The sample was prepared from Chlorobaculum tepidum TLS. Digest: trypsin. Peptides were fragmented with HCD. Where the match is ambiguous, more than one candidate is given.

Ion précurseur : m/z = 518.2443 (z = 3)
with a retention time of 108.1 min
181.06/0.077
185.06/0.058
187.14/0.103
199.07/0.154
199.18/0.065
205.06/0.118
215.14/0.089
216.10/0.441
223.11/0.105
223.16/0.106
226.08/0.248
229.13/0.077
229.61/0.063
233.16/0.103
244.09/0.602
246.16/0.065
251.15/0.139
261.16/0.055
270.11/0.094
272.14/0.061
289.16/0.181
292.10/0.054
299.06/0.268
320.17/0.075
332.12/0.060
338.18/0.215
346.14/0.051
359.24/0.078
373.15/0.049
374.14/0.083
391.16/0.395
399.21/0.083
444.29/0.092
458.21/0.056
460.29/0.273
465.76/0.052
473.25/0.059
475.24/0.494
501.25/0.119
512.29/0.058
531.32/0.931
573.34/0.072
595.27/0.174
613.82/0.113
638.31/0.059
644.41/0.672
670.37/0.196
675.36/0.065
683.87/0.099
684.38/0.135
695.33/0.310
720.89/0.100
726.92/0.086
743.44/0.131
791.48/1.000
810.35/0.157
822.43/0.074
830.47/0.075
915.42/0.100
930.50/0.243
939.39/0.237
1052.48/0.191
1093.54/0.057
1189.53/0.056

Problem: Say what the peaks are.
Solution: {"y_2": 289.16, "y_3": 475.24, "y_4": 638.31, "y_5": 695.33, "y_6": 810.35, "y_7": 939.39, "y_8": 1052.48, "y_9": 1189.53, "y_9++": 595.27, "b_4": 501.25, "b_8": 915.42, "b_8++": 458.21, "y_2-NH3": 272.14, "y_3-NH3++": 229.61, "a_2": 223.11, "a_4": 473.25, "int. SIH-H2O": 320.17, "int. SIH": 338.18}

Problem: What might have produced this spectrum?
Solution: YSIHIEDGYWNR (near certain)
Likely co-fragmented peptide: NEFLATIAR (2+, m/z 517.78): b_2 244.09, y_2 246.16, y_3 359.24, b_3 391.16, y_4 460.29, y_5 531.32, y_6 644.41, y_7 791.48